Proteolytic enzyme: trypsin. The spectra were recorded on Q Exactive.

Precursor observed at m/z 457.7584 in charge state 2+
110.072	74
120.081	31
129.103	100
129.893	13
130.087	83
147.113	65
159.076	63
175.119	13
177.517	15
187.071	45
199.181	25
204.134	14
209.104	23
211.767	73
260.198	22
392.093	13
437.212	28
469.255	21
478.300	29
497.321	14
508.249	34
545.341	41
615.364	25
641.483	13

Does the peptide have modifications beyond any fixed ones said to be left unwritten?
No.

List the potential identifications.
DALHAFLK
Posterior probability: 0.99
Other candidates: none close

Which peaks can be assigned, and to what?
129.103 (y1-H2O), 130.087 (y1-NH3), 110.072 (imm. H), 147.113 (y1), 159.076 (a2), 187.071 (b2), 508.249 (b5), 120.081 (imm. F), 478.300 (y4), 437.212 (b4), 615.364 (y5), 209.104 (int(HA)), 260.198 (y2), 469.255 (int(LHAF))

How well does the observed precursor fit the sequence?
The calculated m/z equals 457.7584; accordingly, the error equals +0.1 ppm.